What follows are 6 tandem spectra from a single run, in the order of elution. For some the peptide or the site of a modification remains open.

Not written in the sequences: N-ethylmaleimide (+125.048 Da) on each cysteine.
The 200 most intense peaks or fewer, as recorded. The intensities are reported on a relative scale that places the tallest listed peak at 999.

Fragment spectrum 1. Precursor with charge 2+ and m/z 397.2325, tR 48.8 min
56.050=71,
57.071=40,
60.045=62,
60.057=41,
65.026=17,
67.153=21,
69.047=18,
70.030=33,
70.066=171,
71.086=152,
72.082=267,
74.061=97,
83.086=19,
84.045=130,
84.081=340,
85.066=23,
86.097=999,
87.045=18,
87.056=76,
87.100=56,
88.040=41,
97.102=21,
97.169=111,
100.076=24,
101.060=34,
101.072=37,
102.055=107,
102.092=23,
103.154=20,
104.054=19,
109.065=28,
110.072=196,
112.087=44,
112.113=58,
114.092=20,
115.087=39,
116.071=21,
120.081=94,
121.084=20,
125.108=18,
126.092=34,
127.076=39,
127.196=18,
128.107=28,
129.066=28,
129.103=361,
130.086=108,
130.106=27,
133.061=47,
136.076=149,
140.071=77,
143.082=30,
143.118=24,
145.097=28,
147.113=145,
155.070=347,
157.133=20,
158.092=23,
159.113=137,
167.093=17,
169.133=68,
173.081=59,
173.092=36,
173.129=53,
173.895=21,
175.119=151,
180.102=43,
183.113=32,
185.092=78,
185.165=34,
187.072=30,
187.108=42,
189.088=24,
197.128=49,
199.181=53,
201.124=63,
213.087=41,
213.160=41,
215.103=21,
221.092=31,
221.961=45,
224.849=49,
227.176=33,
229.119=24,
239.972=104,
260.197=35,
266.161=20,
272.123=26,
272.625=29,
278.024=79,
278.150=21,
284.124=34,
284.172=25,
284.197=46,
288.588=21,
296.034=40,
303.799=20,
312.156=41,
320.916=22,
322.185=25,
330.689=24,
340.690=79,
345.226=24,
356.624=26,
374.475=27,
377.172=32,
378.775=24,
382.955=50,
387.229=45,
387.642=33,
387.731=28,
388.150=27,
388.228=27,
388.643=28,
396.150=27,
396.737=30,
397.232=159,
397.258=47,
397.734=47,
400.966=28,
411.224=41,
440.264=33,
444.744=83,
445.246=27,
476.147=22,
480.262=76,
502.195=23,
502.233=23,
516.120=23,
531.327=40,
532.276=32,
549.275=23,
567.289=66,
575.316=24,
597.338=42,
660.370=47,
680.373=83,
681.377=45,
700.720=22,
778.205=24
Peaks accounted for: 86.097 Imm-L/I | 397.232 prec++ | 175.119 y1 | 120.081 Imm-F | 680.373 y6 | 340.690 y6++ | 567.289 y5 | 60.045 Imm-S | 87.100 Imm-L/I isotope | 199.181 a2 | 397.734 prec++ isotope | 681.377 y6 isotope | 112.087 Imm-R-NH3 | 227.176 b2 | 388.228 prec-H2O++ | 322.185 y2 | 158.092 y1-NH3 | 549.275 y5-H2O | 121.084 Imm-F isotope
Interpretation: IISSAFR
Confidence: 65%

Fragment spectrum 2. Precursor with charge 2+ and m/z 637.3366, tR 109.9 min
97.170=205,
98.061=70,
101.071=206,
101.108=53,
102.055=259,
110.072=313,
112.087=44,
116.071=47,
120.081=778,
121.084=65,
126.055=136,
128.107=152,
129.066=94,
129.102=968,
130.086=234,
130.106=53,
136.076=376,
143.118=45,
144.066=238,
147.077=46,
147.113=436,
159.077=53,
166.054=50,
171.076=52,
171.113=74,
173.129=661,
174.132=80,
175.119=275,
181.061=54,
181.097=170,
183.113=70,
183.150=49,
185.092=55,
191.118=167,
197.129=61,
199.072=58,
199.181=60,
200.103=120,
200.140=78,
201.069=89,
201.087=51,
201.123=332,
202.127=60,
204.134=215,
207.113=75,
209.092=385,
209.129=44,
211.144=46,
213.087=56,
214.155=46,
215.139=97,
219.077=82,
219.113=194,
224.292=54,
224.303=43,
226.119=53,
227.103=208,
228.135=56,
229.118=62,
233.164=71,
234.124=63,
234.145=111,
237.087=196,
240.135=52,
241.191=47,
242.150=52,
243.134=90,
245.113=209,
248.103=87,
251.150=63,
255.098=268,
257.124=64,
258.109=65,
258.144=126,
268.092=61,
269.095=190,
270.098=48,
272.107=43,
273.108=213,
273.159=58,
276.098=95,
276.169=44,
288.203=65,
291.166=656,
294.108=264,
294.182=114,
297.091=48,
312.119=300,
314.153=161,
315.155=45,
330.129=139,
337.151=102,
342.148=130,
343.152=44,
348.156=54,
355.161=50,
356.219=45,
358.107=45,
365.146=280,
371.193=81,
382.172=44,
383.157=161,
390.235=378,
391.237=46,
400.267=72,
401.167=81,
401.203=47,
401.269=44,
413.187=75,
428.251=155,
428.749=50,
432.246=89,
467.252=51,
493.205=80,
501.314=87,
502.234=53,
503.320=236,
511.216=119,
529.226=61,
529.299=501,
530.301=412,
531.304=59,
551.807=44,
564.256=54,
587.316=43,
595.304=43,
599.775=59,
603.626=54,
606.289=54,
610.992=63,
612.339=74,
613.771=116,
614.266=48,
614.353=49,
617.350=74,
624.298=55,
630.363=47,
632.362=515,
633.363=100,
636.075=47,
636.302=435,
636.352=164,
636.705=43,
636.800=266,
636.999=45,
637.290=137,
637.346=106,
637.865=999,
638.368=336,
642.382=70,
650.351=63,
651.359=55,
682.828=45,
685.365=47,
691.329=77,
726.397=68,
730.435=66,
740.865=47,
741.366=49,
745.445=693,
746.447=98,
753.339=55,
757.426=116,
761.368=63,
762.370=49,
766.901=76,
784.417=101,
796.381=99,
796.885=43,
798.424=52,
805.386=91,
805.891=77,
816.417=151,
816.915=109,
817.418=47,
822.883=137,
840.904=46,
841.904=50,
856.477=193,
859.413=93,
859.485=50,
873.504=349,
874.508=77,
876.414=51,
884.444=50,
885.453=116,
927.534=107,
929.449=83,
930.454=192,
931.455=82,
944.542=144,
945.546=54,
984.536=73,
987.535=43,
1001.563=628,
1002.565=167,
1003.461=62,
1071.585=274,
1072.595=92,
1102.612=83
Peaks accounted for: -
Interpretation: no confident match

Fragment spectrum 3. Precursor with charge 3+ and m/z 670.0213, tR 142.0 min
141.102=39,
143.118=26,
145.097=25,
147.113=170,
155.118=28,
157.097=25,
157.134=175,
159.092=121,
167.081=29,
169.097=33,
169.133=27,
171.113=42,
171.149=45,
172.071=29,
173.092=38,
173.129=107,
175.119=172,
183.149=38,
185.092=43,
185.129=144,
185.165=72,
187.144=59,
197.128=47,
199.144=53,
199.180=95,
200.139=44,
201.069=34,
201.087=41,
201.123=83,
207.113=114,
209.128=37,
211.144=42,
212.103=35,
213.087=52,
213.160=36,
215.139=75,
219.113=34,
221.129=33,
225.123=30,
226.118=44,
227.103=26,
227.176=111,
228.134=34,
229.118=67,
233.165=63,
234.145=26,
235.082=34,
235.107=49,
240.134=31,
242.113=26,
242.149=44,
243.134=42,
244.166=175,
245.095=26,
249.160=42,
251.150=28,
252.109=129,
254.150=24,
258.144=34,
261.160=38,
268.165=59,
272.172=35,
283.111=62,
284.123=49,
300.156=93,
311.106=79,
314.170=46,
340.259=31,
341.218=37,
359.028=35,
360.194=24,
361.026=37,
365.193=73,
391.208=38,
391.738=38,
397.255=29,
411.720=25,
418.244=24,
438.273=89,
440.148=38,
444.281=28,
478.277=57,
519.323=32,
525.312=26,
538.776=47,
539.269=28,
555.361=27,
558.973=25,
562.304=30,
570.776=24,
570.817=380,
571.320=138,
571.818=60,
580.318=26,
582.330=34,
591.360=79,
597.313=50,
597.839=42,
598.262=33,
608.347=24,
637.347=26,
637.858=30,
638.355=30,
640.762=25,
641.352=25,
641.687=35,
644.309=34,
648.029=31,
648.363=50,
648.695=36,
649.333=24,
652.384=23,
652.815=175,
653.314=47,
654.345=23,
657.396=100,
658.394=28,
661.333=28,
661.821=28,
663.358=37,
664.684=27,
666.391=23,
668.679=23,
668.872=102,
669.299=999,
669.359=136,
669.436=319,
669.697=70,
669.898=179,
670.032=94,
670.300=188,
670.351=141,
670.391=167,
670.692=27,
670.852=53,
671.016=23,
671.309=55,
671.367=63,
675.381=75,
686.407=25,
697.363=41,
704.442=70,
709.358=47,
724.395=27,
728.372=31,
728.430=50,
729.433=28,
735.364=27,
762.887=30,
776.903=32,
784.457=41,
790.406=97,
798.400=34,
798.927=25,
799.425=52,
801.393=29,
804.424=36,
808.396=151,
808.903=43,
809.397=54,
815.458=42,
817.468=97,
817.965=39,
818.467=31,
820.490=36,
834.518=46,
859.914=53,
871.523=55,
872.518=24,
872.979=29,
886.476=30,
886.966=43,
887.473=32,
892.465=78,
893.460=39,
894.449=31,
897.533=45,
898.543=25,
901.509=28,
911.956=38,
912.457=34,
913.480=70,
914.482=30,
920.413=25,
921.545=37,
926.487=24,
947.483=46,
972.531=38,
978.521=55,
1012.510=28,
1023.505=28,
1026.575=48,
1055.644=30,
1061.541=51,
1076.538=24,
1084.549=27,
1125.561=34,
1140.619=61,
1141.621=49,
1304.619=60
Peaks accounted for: 652.815 y12++ | 175.119 y1 | 252.109 b2 | 159.092 Imm-W | 790.406 y7 | 591.360 b5 | 675.381 y6 | 365.193 b3 | 704.442 b6 | 1304.619 y12 | 478.277 b4 | 709.358 y13++ | 653.314 y12++ isotope | 235.082 b2-NH3
Interpretation: NHLILLPSGSWDGDVTKR
Confidence: 80%

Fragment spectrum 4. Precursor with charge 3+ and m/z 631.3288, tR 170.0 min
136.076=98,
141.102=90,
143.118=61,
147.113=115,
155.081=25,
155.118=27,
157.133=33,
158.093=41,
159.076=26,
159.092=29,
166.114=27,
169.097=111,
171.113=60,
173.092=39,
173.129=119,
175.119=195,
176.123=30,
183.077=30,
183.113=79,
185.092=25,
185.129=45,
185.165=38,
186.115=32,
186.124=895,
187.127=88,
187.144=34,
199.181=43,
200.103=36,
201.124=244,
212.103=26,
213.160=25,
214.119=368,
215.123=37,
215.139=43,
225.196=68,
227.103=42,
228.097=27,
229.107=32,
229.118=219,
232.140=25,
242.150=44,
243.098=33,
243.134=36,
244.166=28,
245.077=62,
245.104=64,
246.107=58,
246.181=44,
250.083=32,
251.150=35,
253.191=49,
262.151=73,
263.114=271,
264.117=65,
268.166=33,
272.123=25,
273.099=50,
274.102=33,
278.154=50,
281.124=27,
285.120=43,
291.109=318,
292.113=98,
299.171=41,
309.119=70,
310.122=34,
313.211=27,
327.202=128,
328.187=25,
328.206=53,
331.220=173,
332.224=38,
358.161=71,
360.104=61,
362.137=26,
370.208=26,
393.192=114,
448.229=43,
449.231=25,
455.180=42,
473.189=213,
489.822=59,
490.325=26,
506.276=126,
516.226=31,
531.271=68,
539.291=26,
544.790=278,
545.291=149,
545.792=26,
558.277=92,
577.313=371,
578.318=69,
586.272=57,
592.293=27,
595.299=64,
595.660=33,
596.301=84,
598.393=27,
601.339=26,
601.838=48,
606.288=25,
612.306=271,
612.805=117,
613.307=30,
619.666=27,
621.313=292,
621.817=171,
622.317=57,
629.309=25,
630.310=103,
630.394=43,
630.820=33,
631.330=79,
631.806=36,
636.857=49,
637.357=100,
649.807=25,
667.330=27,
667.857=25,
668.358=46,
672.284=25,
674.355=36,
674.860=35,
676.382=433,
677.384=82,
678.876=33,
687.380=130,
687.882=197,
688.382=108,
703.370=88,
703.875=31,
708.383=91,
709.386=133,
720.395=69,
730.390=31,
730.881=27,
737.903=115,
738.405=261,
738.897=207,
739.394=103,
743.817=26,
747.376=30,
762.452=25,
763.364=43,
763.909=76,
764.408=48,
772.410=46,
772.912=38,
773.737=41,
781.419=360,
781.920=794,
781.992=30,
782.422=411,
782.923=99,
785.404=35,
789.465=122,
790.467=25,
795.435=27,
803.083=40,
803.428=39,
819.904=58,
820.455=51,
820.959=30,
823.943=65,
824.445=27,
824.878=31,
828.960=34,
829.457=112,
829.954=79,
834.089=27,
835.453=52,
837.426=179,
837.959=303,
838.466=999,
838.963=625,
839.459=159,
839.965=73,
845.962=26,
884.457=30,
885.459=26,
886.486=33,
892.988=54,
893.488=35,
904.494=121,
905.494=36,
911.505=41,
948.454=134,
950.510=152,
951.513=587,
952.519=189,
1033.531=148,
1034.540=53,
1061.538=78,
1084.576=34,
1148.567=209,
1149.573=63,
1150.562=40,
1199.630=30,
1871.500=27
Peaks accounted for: -
Interpretation: unidentified
Seems to contain ions of: LDEDIVALMSR (2+), giving 175.119 y1 | 229.118 b2 | 262.151 y2 | 358.161 b3 | 393.192 y3 | 473.189 b4 | 506.276 y4 | 577.313 y5 | 586.272 b5 | 676.382 y6 | 789.465 y7 | 904.494 y8 | 1033.531 y9 | 1148.567 y10

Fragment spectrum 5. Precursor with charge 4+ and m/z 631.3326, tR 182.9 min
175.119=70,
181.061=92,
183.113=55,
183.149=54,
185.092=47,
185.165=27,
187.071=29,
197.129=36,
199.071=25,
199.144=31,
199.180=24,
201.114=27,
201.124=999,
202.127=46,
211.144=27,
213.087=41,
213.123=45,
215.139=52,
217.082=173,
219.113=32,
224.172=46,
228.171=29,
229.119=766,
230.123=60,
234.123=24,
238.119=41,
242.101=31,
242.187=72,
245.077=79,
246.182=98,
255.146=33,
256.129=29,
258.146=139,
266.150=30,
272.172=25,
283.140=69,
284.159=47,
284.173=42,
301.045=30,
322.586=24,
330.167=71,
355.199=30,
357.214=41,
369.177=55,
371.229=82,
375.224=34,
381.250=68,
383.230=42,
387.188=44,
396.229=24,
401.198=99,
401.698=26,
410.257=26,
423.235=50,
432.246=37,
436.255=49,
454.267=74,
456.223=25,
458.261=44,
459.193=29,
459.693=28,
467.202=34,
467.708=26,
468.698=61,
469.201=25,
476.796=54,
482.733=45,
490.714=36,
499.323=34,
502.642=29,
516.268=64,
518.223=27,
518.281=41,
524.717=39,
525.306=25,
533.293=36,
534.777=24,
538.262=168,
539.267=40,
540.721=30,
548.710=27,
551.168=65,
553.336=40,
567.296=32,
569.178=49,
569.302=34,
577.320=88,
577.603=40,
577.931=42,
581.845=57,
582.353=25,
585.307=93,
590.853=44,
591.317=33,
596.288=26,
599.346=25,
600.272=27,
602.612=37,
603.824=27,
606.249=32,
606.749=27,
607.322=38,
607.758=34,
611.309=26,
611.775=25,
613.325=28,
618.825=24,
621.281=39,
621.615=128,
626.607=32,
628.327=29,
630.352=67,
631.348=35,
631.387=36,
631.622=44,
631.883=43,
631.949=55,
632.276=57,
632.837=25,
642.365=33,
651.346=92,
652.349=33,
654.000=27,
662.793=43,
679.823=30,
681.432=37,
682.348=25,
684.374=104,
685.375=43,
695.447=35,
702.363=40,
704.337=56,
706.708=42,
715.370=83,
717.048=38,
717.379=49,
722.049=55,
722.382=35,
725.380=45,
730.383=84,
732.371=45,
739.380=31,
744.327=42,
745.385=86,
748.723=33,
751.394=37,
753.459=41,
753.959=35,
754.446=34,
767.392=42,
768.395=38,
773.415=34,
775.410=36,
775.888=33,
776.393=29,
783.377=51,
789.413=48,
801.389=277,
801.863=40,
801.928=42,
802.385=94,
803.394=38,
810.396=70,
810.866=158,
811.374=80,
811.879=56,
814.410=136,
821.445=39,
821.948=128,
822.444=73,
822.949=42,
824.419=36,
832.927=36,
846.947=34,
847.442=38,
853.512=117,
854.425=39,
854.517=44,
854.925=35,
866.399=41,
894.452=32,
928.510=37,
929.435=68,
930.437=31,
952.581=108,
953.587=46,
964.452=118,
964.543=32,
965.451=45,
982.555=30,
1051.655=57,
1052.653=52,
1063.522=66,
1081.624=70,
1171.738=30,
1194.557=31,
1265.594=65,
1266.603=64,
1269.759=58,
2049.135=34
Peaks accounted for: -
Interpretation: unknown

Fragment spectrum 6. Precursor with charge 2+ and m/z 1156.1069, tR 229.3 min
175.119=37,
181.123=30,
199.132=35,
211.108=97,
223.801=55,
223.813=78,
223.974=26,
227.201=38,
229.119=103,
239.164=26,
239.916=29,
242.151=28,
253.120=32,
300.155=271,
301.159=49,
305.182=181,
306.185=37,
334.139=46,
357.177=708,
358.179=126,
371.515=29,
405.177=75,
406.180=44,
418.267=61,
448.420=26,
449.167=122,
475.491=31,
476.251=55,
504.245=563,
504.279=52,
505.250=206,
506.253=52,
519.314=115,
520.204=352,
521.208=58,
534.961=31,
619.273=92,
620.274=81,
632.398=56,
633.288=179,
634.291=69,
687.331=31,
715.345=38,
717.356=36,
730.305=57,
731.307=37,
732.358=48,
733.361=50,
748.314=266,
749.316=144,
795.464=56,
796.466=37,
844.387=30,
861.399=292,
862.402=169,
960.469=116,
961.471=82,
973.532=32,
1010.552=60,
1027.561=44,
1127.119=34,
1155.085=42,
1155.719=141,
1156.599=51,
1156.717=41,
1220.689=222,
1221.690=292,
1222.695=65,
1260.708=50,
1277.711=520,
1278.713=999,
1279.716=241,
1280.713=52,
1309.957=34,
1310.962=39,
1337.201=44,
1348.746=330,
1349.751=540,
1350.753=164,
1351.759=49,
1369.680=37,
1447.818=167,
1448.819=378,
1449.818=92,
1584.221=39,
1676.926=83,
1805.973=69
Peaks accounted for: -
Interpretation: no reliable match

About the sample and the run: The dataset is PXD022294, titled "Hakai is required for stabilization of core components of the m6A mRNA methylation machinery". The specimen is from Drosophila melanogaster. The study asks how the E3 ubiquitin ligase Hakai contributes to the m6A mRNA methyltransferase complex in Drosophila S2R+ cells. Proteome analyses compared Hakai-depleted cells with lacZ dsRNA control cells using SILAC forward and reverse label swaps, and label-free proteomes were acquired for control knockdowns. Sample conditions: strain: S2R+; material: cells; genotype: control knockdown (lacZ dsRNA). Enzyme: trypsin. Run on Q Exactive Plus, fragmented with HCD.